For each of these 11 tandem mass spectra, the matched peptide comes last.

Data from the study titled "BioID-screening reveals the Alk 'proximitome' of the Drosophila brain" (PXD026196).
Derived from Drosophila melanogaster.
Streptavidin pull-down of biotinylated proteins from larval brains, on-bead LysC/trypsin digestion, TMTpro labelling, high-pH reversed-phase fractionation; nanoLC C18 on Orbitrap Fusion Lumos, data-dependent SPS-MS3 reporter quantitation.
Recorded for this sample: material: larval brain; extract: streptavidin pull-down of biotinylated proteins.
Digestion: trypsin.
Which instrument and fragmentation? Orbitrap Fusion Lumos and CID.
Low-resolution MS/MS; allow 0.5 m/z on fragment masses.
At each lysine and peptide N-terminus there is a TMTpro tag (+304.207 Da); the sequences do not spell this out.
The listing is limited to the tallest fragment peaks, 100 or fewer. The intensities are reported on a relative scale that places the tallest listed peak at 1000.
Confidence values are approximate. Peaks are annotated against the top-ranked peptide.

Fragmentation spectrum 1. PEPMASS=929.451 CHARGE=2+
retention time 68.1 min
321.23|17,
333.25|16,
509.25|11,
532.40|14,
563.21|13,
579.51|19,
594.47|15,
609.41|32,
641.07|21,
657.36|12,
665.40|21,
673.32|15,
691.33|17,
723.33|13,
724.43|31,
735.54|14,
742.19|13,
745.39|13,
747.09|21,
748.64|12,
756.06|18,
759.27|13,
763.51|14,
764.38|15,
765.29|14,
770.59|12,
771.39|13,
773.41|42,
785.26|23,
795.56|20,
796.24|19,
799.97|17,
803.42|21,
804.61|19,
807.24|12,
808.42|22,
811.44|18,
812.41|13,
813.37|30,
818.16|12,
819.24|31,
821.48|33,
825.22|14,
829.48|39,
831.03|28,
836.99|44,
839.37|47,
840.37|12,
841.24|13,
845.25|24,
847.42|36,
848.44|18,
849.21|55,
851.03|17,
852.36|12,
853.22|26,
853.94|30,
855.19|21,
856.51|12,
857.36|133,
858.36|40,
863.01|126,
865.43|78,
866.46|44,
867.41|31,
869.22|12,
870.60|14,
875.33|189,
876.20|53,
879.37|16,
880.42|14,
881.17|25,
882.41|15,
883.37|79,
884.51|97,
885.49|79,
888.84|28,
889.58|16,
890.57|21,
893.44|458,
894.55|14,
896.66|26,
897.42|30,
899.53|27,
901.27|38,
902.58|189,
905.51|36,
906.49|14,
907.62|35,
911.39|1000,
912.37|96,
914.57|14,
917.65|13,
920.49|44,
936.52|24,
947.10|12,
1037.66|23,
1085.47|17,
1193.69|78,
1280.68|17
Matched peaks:
  665.40 y6
  821.48 y8
  773.41 b4
  936.52 b5
  1037.66 b6
  1193.69 b8
  803.42 y8-H2O
  920.49 p-H2O++
Possible peptides:
  EEPIYTGVSTEDVD, probable, 90%
Modified residues: only the fixed ones; Calculated monoisotopic mass: 1856.8852 Da; Share of listed intensity explained: 6%; Backbone bonds with an ion: 4 of 13; Measured neutral mass: 1856.887 Da

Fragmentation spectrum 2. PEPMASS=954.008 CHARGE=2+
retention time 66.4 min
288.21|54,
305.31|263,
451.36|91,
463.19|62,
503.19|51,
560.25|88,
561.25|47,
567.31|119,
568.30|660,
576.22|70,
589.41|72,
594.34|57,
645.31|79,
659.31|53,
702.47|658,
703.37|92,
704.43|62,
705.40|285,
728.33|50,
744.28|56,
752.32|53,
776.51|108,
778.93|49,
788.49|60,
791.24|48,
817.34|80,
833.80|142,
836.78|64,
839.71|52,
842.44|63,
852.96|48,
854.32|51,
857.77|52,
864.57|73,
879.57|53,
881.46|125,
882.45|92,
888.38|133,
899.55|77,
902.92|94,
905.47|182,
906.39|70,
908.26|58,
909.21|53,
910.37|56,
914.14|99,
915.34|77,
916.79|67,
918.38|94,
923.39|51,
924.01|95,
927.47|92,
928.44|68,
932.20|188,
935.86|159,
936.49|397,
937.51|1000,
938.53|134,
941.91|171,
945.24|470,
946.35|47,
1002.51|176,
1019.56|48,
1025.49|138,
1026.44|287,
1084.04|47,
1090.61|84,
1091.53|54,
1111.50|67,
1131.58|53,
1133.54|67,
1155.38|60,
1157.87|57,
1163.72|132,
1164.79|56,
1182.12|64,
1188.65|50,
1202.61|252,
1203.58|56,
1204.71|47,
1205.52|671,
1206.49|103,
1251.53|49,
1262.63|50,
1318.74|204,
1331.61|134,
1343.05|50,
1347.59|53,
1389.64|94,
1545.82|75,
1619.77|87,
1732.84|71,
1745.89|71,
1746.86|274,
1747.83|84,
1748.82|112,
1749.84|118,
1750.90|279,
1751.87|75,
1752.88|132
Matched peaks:
  288.21 y2
  589.41 y5
  702.47 y6
  817.34 y7
  888.38 y8
  1002.51 y9
  1131.58 y10
  1202.61 y11
  1331.61 y12
  1545.82 y14
  463.19 b2
  576.22 b3
  705.40 b4
  776.51 b5
  905.47 b6
  1019.56 b7
  1090.61 b8
  1205.52 b9
  1318.74 b10
  1389.64 b11
  1619.77 b13
  1732.84 b14
  1188.65 b9-NH3
  945.24 p-H2O++
  703.37 y6 iso1
  906.39 b6 iso1
  1091.53 b8 iso1
  1203.58 y11 iso1
  1206.49 b9 iso1
Possible peptides:
  GTLEAENADLATELR, confident, 99%
Modified residues: only the fixed ones; Calculated monoisotopic mass: 1905.9968 Da; Share of listed intensity explained: 36%; Backbone bonds with an ion: 13 of 14; Measured neutral mass: 1906.001 Da

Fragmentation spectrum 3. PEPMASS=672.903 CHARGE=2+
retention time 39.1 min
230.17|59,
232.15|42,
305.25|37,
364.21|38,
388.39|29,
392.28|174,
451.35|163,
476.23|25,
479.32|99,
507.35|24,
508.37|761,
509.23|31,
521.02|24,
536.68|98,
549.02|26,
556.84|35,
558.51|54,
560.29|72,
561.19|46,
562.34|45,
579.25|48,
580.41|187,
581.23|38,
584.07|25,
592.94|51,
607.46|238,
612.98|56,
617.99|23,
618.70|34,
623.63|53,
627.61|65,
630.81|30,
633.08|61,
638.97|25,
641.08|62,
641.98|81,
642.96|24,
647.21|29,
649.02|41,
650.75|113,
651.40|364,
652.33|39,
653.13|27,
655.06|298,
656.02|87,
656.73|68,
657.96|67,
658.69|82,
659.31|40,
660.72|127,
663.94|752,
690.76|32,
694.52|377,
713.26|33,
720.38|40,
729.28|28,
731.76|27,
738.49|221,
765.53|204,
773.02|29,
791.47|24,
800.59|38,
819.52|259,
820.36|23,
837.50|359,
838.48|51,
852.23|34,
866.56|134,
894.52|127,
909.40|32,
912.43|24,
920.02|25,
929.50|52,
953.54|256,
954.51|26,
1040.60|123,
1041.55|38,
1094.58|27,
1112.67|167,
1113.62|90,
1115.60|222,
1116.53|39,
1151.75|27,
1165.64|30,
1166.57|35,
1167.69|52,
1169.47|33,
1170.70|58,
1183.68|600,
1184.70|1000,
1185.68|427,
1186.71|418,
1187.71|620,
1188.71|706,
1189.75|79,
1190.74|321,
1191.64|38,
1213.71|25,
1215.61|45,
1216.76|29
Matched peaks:
  508.37 y2
  607.46 y3
  694.52 y4
  765.53 y5
  866.56 y6
  953.54 y7
  392.28 b1
  479.32 b2
  580.41 b3
  651.40 b4
  738.49 b5
  837.50 b6
  894.52 b7
  720.38 b5-H2O
  819.52 b6-H2O
  364.21 a1
  451.35 y1 or a2
  663.94 p-H2O++
  509.23 y2 iso1
  581.23 b3 iso1
  652.33 b4 iso1
  820.36 b6-H2O iso1
  838.48 b6 iso1
  954.51 y7 iso1
Possible peptides:
  SSTASVGK, confident, 99%
Modified residues: only the fixed ones; Calculated monoisotopic mass: 1343.7906 Da; Share of listed intensity explained: 39%; Backbone bonds with an ion: 7 of 7; Measured neutral mass: 1343.791 Da

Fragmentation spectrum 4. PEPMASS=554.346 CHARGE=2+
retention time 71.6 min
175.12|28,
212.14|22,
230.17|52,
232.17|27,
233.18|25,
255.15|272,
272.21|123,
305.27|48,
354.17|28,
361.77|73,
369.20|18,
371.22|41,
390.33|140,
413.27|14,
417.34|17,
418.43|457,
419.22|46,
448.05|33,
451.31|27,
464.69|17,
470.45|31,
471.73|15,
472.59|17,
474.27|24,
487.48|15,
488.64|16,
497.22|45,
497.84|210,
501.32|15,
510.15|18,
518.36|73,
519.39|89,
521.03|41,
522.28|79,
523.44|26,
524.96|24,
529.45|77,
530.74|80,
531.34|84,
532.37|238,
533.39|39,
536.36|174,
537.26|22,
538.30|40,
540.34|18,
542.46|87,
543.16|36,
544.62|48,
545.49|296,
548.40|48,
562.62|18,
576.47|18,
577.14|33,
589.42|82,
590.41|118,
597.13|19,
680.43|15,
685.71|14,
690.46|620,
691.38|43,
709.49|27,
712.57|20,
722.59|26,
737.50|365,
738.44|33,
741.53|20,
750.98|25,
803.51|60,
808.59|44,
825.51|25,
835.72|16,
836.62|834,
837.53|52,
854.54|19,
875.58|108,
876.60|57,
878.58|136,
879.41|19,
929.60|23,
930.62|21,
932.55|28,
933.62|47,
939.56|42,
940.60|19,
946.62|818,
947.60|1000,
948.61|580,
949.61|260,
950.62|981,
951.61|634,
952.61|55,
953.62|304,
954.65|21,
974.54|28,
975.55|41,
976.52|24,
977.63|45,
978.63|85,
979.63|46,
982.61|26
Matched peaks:
  175.12 y1
  272.21 y2
  371.22 y3
  518.36 y4
  589.42 y5
  690.46 y6
  418.43 b1
  519.39 b2
  590.41 b3
  737.50 b4
  836.62 b5
  933.62 b6
  255.15 y2-NH3
  390.33 a1
  709.49 a4
  808.59 a5
  545.49 p-H2O++
  691.38 y6 iso1
  738.44 b4 iso1
  837.53 b5 iso1
Possible peptides:
  ITAFVPR, confident, 98%
Modified residues: only the fixed ones; Calculated monoisotopic mass: 1106.6773 Da; Share of listed intensity explained: 33%; Backbone bonds with an ion: 6 of 6; Measured neutral mass: 1106.677 Da

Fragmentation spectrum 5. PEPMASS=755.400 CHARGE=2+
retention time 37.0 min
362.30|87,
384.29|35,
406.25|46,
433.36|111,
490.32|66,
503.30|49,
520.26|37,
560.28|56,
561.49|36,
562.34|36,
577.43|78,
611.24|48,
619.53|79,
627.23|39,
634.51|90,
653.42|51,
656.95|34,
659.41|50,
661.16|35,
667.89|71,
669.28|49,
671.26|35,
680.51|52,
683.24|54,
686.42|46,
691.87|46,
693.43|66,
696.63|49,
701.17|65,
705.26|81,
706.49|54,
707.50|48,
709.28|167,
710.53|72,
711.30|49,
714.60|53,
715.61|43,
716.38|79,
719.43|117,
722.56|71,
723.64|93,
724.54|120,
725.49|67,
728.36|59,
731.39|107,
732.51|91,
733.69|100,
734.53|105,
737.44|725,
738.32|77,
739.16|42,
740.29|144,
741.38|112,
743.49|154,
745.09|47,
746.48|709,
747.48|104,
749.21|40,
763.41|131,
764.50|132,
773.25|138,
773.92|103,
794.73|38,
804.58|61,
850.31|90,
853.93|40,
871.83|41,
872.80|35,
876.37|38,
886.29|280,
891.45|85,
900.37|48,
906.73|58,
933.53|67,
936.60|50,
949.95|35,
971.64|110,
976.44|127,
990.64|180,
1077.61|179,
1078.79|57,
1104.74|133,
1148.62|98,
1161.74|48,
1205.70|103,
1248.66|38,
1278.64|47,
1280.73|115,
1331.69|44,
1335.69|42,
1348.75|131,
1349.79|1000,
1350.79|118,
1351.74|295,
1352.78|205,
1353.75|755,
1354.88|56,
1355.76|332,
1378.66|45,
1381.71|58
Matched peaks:
  406.25 y4
  562.34 y6
  763.41 y9
  933.53 y11
  990.64 y12
  1077.61 y13
  1148.62 y14
  362.30 b1
  433.36 b2
  577.43 b4
  634.51 b5
  747.48 b6
  804.58 b7
  891.45 b8
  1104.74 b11
  1161.74 b12
  1248.66 b13
  1335.69 b14
  719.43 a6
  746.48 p-H2O++
  1078.79 y13 iso1
Possible peptides:
  GASGGLGSGGVGSSR, confident, 99%
Modified residues: only the fixed ones; Calculated monoisotopic mass: 1508.7868 Da; Share of listed intensity explained: 22%; Backbone bonds with an ion: 13 of 14; Measured neutral mass: 1508.785 Da

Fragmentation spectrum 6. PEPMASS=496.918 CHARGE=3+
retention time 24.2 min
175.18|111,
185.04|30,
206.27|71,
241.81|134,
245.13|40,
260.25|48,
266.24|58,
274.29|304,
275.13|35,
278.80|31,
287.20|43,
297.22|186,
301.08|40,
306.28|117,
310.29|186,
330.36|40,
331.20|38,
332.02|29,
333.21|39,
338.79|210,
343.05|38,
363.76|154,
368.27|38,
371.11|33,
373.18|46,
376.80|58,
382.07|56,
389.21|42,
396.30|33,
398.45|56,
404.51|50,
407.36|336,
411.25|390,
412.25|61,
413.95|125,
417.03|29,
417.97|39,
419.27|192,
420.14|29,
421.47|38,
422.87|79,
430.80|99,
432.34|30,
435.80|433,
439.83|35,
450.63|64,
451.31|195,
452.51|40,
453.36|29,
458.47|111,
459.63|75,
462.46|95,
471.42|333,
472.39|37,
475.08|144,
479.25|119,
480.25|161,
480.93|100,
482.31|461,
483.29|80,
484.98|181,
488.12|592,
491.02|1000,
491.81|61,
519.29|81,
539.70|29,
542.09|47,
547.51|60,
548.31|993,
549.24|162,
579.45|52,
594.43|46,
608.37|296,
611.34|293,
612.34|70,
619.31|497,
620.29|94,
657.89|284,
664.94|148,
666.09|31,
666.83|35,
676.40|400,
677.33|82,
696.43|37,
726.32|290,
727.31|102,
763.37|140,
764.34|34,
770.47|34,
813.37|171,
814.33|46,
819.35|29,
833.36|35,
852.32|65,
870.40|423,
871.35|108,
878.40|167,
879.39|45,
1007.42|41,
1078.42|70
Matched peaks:
  175.18 y1
  274.29 y2
  411.25 y3
  482.31 y4
  241.81 y4++
  611.34 y5
  306.28 y5++
  726.32 y6
  363.76 y6++
  813.37 y7
  407.36 y7++
  870.40 y8
  435.80 y8++
  471.42 y9++
  419.27 b1
  548.31 b2
  619.31 b3
  310.29 b3++
  676.40 b4
  338.79 b4++
  763.37 b5
  878.40 b6
  1007.42 b7
  1078.42 b8
  608.37 b9++
  657.89 b10++
  297.22 y5-H2O++
  462.46 y9-H2O++
  430.80 b6-H2O++
  491.02 p-H2O+++
  412.25 y3 iso1
  420.14 b1 iso1
  483.29 y4 iso1
  549.24 b2 iso1
  612.34 y5 iso1
  620.29 b3 iso1
  677.33 b4 iso1
  727.31 y6 iso1
  764.34 b5 iso1
  814.33 y7 iso1
  871.35 y8 iso1
  879.39 b6 iso1
Possible peptides:
  NEAGSDEAHVR, confident, 99%
Modified residues: only the fixed ones; Calculated monoisotopic mass: 1487.7289 Da; Share of listed intensity explained: 71%; Backbone bonds with an ion: 10 of 10; Measured neutral mass: 1487.732 Da

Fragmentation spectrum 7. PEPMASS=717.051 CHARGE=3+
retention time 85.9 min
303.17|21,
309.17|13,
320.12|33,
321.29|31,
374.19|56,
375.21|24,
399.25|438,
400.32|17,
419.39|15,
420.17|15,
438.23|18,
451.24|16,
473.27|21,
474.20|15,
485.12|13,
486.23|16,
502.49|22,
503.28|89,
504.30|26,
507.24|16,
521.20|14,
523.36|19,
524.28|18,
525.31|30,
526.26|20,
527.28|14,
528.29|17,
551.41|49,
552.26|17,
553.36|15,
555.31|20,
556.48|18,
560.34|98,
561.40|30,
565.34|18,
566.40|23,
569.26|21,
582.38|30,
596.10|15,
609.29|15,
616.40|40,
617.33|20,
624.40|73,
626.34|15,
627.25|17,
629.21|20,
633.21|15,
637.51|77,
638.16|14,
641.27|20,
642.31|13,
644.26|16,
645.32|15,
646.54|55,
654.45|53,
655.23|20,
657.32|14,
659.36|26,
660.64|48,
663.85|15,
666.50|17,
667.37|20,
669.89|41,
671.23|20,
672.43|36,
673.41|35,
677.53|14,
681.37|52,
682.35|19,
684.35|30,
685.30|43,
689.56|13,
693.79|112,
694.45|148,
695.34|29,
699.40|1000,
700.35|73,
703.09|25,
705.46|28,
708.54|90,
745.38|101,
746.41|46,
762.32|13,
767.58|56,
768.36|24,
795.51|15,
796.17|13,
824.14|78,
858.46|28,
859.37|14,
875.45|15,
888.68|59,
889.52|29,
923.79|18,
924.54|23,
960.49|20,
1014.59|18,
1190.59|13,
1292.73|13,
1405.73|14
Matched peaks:
  303.17 y2
  374.19 y3
  503.28 y4
  745.38 y6
  694.45 y12++
  560.34 b7++
  646.54 b9++
  703.09 b10++
  767.58 b11++
  824.14 b12++
  888.68 b13++
  693.79 b10-H2O++
  504.30 y4 iso1
  746.41 y6 iso1
Possible peptides:
  IQSELEDATIELEAQR, probable, 90%
Modified residues: only the fixed ones; Calculated monoisotopic mass: 2148.1235 Da; Share of listed intensity explained: 22%; Backbone bonds with an ion: 8 of 15; Measured neutral mass: 2148.131 Da

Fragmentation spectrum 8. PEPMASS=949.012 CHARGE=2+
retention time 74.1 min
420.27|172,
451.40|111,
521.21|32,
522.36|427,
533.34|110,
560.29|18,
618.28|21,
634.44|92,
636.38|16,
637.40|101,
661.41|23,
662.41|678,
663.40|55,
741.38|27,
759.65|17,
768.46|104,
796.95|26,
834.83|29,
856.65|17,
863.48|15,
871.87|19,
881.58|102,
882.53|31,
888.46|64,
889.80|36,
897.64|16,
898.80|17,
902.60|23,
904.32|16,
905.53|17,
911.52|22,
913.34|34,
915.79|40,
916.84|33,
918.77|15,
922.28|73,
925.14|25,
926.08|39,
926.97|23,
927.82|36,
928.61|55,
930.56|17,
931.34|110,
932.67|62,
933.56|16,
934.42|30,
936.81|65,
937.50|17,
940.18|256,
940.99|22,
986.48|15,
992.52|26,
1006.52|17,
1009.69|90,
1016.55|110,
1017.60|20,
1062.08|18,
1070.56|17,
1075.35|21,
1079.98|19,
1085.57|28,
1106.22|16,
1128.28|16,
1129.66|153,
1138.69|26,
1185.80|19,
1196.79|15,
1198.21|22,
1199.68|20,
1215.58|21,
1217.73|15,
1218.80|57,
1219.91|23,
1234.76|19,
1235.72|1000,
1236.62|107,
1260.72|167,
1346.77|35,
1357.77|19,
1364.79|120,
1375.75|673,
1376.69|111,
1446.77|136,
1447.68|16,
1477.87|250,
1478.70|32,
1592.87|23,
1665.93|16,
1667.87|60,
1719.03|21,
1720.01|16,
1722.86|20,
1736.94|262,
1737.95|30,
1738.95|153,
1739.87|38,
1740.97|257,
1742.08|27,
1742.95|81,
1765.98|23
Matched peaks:
  451.40 y1
  522.36 y2
  637.40 y3
  768.46 y4
  881.58 y5
  1009.69 y6
  1138.69 y7
  1235.72 y8
  1364.79 y9
  1477.87 y10
  420.27 b1
  533.34 b2
  662.41 b3
  888.46 b5
  1016.55 b6
  1129.66 b7
  1260.72 b8
  1375.75 b9
  1446.77 b10
  992.52 y6-NH3
  1346.77 y9-H2O
  741.38 b4-H2O
  634.44 a3
  940.18 p-H2O++
  663.40 b3 iso1
  882.53 y5 iso1
  1017.60 b6 iso1
  1236.62 y8 iso1
  1376.69 b9 iso1
  1447.68 b10 iso1
  1478.70 y10 iso1
Possible peptides:
  DLEPEQLMDAK, confident, 99%
Modified residues: only the fixed ones; Calculated monoisotopic mass: 1896.0160 Da; Share of listed intensity explained: 68%; Backbone bonds with an ion: 10 of 10; Measured neutral mass: 1896.009 Da

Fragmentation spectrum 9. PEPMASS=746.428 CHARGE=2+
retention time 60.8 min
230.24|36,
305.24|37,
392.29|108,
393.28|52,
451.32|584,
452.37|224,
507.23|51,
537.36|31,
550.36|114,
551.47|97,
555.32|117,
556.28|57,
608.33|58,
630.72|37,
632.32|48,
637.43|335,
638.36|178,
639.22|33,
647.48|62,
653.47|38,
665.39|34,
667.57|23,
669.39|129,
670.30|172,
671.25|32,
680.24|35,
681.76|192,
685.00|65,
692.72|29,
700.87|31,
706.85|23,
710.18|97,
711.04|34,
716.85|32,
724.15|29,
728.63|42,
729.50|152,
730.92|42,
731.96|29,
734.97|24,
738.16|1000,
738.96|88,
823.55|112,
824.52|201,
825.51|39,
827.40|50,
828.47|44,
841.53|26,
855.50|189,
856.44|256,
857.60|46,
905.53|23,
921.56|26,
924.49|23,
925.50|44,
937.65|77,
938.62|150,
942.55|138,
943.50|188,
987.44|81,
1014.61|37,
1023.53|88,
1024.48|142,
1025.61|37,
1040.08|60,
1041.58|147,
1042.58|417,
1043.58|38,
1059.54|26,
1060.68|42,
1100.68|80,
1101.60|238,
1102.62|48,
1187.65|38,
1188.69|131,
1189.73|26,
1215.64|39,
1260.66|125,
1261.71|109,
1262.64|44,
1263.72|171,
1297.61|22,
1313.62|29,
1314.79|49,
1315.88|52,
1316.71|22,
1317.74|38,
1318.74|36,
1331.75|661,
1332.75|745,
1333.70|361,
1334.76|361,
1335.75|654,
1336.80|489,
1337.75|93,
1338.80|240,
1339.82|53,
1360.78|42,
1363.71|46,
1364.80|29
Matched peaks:
  451.32 y1
  550.36 y2
  637.43 y3
  823.55 y4
  937.65 y5
  1100.68 y6
  392.29 b1
  555.32 b2
  669.39 b3
  855.50 b4
  942.55 b5
  1041.58 b6
  537.36 b2-H2O
  924.49 b5-H2O
  925.50 b5-NH3
  1023.53 b6-H2O
  1024.48 b6-NH3
  452.37 y1 iso1
  556.28 b2 iso1
  638.36 y3 iso1
  1025.61 b6-NH3 iso1
Possible peptides:
  SYNWSVK, confident, 99%
Modified residues: only the fixed ones; Calculated monoisotopic mass: 1490.8379 Da; Share of listed intensity explained: 24%; Backbone bonds with an ion: 6 of 6; Measured neutral mass: 1490.841 Da

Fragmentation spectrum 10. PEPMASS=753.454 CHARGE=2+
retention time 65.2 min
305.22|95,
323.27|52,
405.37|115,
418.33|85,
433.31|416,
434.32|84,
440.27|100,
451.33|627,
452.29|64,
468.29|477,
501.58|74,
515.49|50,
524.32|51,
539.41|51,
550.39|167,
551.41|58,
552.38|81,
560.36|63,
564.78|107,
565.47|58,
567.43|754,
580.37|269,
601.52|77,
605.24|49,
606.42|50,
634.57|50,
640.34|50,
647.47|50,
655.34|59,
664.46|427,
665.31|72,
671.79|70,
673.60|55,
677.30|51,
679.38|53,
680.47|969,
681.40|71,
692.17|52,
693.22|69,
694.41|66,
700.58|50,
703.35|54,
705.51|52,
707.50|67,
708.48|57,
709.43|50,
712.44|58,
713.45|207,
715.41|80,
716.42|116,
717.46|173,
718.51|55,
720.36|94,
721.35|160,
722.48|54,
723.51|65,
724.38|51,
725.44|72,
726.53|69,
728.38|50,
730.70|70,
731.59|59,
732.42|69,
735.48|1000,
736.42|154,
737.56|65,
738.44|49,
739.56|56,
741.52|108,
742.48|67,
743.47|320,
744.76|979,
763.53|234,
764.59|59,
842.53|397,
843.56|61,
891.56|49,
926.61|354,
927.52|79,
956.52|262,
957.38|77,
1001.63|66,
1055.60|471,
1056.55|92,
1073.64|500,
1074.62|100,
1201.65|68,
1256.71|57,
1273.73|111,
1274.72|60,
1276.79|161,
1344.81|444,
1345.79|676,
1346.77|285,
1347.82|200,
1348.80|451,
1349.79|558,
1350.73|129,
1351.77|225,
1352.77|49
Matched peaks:
  451.33 y1
  550.39 y2
  664.46 y3
  763.53 y4
  926.61 y5
  1073.64 y6
  433.31 b1
  580.37 b2
  743.47 b3
  842.53 b4
  956.52 b5
  1055.60 b6
  647.47 y3-NH3
  725.44 b3-H2O
  405.37 a1
  552.38 a2
  715.41 a3
  744.76 p-H2O++
  452.29 y1 iso1
  551.41 y2 iso1
  665.31 y3 iso1
  764.59 y4 iso1
  843.56 b4 iso1
  927.52 y5 iso1
  957.38 b5 iso1
  1056.55 b6 iso1
  1074.62 y6 iso1
Possible peptides:
  QFYVNVK, confident, 99%
Modified residues: only the fixed ones; Calculated monoisotopic mass: 1504.8899 Da; Share of listed intensity explained: 38%; Backbone bonds with an ion: 6 of 6; Measured neutral mass: 1504.893 Da

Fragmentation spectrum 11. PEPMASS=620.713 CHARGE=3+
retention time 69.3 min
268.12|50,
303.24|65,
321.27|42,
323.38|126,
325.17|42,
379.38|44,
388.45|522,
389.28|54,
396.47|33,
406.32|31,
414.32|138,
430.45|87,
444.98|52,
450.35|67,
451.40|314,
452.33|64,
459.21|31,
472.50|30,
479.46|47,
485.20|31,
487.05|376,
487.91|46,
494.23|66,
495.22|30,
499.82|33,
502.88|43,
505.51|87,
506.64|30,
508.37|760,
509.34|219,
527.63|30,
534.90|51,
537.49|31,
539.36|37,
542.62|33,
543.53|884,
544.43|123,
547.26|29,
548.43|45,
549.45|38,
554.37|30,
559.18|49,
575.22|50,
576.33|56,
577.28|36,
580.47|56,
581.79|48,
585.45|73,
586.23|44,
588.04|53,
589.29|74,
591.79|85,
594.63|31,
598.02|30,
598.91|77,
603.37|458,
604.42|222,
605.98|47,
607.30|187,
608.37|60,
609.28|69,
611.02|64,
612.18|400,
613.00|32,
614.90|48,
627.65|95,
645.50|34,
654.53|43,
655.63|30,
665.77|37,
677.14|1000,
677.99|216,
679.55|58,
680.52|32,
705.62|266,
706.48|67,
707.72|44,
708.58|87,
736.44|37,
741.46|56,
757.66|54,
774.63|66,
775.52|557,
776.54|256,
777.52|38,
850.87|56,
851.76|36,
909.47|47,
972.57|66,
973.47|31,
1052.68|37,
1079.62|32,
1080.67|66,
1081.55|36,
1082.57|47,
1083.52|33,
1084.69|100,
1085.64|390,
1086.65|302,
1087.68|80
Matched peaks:
  451.40 y1
  508.37 y2
  607.30 y3
  775.52 y5
  388.45 y5++
  430.45 b7++
  972.57 b8
  487.05 b8++
  1085.64 b9
  543.53 b9++
  591.79 b10++
  627.65 b11++
  677.14 b12++
  705.62 b13++
  452.33 y1 iso1
  509.34 y2 iso1
  608.37 y3 iso1
  776.54 y5 iso1
  973.47 b8 iso1
  1086.65 b9 iso1
Possible peptides:
  ASGGPNALLPAVGK, confident, 99%
Modified residues: only the fixed ones; Calculated monoisotopic mass: 1859.1126 Da; Share of listed intensity explained: 56%; Backbone bonds with an ion: 7 of 13; Measured neutral mass: 1859.117 Da